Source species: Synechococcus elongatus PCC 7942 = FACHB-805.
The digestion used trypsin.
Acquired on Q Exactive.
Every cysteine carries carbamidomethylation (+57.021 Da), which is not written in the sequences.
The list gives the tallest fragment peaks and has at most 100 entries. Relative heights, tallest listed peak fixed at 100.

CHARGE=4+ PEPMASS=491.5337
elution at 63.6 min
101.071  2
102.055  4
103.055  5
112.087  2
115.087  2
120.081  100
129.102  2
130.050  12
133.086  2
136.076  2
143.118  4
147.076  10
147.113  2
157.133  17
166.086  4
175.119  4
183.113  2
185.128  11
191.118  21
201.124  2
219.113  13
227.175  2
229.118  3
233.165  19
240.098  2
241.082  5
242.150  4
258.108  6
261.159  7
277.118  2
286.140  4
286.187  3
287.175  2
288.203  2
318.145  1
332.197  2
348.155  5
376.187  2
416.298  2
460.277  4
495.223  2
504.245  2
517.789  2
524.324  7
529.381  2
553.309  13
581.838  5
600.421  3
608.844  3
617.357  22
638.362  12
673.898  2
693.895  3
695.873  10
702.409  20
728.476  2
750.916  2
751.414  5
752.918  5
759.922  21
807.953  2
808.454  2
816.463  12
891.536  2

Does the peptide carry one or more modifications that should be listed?
No, nothing to report.

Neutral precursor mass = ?
Computed: 1962.106 Da. Method: (m/z − 1.00728) × 4.

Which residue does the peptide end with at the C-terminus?
K (lysine).

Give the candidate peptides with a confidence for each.
1. IAFLDGIADRYQALLRK - 99%

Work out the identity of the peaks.
y1: 147.11
y3: 416.30
y4: 529.38
y5: 600.42
y6: 728.48
y7: 891.54
y8(2+): 524.32
y9(2+): 581.84
y10(2+): 617.36
y11(2+): 673.90
y12(2+): 702.41
y13(2+): 759.92
y14(2+): 816.46
b2: 185.13
b3: 332.20
y1-H2O: 129.10
y2-NH3: 286.19
y10-NH3(2+): 608.84
y12-NH3(2+): 693.90
y13-H2O(2+): 750.92
y13-NH3(2+): 751.41
y14-NH3(2+): 807.95
a2: 157.13
internal-AF-CO: 191.12
internal-LD-CO: 201.12
internal-AF: 219.11
internal-LL: 227.18
internal-LD: 229.12
internal-FL-CO: 233.17
internal-GIA: 242.15
internal-FL: 261.16
internal-LDG: 286.14
internal-FLD: 376.19
imm Q: 101.07
imm R-NH3: 112.09
imm F: 120.08
imm Y: 136.08
y14-NH3(2+)+i: 808.45

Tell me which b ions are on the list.
b2 and b3.

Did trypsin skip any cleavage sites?
The sequence shows 2: after R10 and R16.

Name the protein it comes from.
ATP synthase subunit delta (atpH, Q31RF2), residues 88 to 104.

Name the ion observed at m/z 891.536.
m/z 891.536 = y7; the last 7 residues (YQALLRK), charge 1+.